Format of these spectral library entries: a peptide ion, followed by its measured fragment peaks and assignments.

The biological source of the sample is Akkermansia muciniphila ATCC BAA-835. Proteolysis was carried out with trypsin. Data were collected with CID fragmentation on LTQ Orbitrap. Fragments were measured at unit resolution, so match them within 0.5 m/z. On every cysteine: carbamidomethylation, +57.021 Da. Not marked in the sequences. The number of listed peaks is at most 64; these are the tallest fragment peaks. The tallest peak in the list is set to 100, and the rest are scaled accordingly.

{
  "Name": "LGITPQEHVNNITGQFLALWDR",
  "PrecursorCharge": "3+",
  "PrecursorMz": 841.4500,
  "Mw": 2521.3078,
  "mz": [452.81,476.42,545.37,568.10,607.72,639.45,642.34,645.06,658.76,660.70,667.12,693.04,727.43,728.45,737.81,752.53,765.38,774.47,779.26,781.29,782.83,784.36,786.17,789.92,798.56,807.54,814.08,815.99,823.40,824.53,830.11,832.84,893.16,901.43,922.15,932.09,932.83,938.76,948.23,957.34,959.04,967.72,996.69,1003.62,1021.45,1024.30,1029.55,1040.97,1055.86,1069.46,1070.52,1072.17,1134.09,1143.36,1146.44,1196.56,1202.32,1204.06,1206.39,1207.29,1258.59,1339.93,1483.18,1529.65],
  "intensity": [26,36,40,43,27,23,42,100,23,48,61,26,52,25,50,52,26,23,68,55,22,69,53,30,62,33,50,44,79,68,84,32,59,31,27,71,82,31,32,32,41,52,33,39,23,36,74,76,52,70,22,68,27,39,70,32,33,35,45,26,29,57,27,46],
  "annotation": ["","y3","b10^2","","","","","","b12^2","y11^2","","","","","b14^2","","y13-18^2","y13^2","","","","","","","","","","","","","","","","","","b17^2","","","","y16^2","","b18^2","","","y17^2","b19^2","","","","y18^2","","","","","","","","","y10","y10 isotope","","","",""]
}
Reliability: 0.90